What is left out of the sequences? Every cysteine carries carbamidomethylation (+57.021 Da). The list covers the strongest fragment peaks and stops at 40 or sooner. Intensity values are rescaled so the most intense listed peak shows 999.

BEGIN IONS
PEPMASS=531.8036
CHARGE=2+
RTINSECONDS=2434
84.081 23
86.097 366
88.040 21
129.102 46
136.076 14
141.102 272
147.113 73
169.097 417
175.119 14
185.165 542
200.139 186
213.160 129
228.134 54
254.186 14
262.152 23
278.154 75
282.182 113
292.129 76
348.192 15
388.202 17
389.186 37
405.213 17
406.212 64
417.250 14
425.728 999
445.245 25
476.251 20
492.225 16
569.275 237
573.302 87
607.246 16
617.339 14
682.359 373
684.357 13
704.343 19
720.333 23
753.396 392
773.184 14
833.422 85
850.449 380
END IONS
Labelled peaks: [(147.113, "y1"), (278.154, "y2"), (406.212, "y3"), (569.275, "y4"), (682.359, "y5"), (753.396, "y6"), (850.449, "y7"), (425.728, "y7²⁺"), (213.160, "b2"), (129.102, "y1-H2O"), (388.202, "y3-H2O"), (389.186, "y3-NH3"), (833.422, "y7-NH3"), (185.165, "a2"), (141.102, "int PA-CO"), (169.097, "int PA"), (282.182, "int PAI"), (292.129, "int YQ"), (348.192, "int AIY"), (405.213, "int IYQ"), (445.245, "int PAIY"), (476.251, "int AIYQ"), (573.302, "int PAIYQ"), (704.343, "int PAIYQM"), (84.081, "immonium K-NH3"), (86.097, "immonium L/I"), (136.076, "immonium Y")]
Matches:
1) LVPAIYQMK 99%
Modifications: none | Molecular formula: C50H83N11O12S | Calculated monoisotopic mass: 1061.5943 Da | Intensity explained: 92% | Protein: Glucose-6-phosphate 1-dehydrogenase (zwf, P73411) | Organism: Synechocystis sp. | Measured neutral mass: 1061.593 Da

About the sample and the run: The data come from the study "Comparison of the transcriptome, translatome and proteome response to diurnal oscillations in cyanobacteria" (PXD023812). The sample material stems from Synechocystis sp. PCC 6803 substr. GT-I. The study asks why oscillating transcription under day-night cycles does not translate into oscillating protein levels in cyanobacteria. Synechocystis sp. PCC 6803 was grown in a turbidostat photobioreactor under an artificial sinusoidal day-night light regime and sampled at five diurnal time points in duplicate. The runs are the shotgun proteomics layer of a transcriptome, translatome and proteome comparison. The protease here was trypsin. Fragmentation was carried out by HCD, with Q Exactive HF as the instrument.